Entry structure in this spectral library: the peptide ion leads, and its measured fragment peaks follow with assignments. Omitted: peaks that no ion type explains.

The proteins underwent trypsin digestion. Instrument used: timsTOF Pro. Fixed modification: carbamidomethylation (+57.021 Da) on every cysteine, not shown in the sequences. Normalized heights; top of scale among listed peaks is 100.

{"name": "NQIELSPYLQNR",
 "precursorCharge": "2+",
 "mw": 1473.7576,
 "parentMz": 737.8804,
 "mzs": [790.416, 877.443, 1119.571, 990.528, 1232.657, 485.232, 243.109, 668.319, 356.191, 685.347, 598.320, 530.302, 1101.567, 339.164, 417.216, 773.395, 468.208],
 "intensities": [100, 78, 77, 52, 43, 30, 20, 19, 14, 11, 9, 7, 5, 4, 3, 3, 3],
 "ion": ["y6+", "y7+", "y9+", "y8+", "y10+", "b4+", "b2+", "b6-NH3+", "b3+", "b6+", "b5+", "y4+", "y9-H2O+", "b3-NH3+", "y3+", "y6-NH3+", "b4-NH3+"]}
Posterior probability: 99%

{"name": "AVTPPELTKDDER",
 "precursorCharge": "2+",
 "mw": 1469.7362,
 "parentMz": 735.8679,
 "mzs": [1199.591, 1470.734, 1300.639, 1102.533, 727.368, 304.161, 1005.468, 876.437, 763.356, 1167.579, 726.871, 1282.633, 662.313],
 "intensities": [100, 80, 30, 10, 5, 4, 3, 2, 2, 2, 2, 1, 1],
 "ion": ["y10+", "precursor+", "y11+", "y9+", "precursor-NH3++", "y2+", "y8+", "y7+", "y6+", "b11+", "precursor-H2O++", "y11-H2O+", "y5+"]}
Posterior probability: 99%

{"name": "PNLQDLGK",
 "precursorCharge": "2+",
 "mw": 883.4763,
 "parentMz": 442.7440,
 "mzs": [787.427, 673.388, 568.270, 560.300, 543.278, 884.480, 432.246, 317.216, 551.250, 770.402, 471.221, 542.291, 453.244, 325.186, 655.371, 769.418],
 "intensities": [100, 71, 30, 27, 25, 24, 19, 16, 11, 10, 9, 8, 7, 7, 6, 5],
 "ion": ["y7+", "y6+", "b5+", "y5+", "y5-NH3+", "precursor+", "y4+", "y3+", "b5-NH3+", "y7-NH3+", "int(NLQD)", "y5-H2O+", "b4+", "b3+", "y6-H2O+", "y7-H2O+"]}
Posterior probability: 99%

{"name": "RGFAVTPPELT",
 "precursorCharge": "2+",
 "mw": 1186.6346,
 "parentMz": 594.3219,
 "mzs": [955.492, 632.347, 556.295, 614.333, 531.297, 1068.579, 604.352, 927.502, 324.154, 437.236, 459.245, 729.400, 404.241, 432.233, 538.283, 826.449, 639.325, 657.335, 296.158, 1040.581],
 "intensities": [100, 93, 49, 26, 20, 18, 18, 13, 11, 9, 7, 6, 5, 5, 3, 3, 3, 3, 3, 3],
 "ion": ["b9+", "b6+", "y5+", "b6-H2O+", "b5+", "b10+", "a6+", "a9+", "int(PPE)", "int(PPEL)", "y4+", "b7+", "a4+", "b4+", "y5-H2O+", "b8+", "y6-H2O+", "y6+", "int(TPP)", "a10+"]}
Posterior probability: 99%